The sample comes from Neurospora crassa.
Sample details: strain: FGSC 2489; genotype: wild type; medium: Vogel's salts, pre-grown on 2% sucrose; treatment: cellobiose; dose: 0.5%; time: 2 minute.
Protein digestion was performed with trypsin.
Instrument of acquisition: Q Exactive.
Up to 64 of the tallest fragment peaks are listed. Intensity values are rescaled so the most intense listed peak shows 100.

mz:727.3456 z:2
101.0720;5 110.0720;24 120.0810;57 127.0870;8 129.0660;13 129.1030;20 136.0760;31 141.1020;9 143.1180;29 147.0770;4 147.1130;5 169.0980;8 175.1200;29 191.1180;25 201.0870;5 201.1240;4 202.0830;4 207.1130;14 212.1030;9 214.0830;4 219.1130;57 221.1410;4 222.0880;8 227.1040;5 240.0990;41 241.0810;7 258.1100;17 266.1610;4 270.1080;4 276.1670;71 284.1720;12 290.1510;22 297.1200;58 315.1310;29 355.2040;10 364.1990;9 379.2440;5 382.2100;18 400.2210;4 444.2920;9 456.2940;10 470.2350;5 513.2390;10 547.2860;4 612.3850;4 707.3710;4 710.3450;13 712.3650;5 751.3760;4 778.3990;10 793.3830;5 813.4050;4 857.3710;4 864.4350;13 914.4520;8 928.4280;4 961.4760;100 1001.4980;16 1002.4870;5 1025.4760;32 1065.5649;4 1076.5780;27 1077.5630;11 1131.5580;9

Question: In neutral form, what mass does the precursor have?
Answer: Taking the proton mass 1.00728 off the m/z and then multiplying by 2 gives 1452.677 Da.

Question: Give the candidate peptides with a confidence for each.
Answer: {"FAAYSTTLEDAHK": "fairly high"}

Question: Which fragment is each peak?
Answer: 110.0720 is H immonium, 120.0810 is F immonium, 129.1030 is y1-H2O, 136.0760 is Y immonium, 147.1130 is y1, 191.1180 is a2, 219.1130 is b2, 266.1610 is y2-H2O, 284.1720 is y2, 290.1510 is b3, 355.2040 is y3, 470.2350 is y4, 712.3650 is y6, 813.4050 is y7, 914.4520 is y8, 1001.4980 is y9

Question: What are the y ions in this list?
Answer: y1, y2, y3, y4, y6, y7, y8 and y9.

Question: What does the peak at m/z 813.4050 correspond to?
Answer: The signal at m/z 813.4050 is annotated y7: the last 7 residues (TLEDAHK), charge 1+.

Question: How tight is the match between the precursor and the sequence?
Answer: With a calculated m/z of 727.3515, the error comes to -8.2 ppm.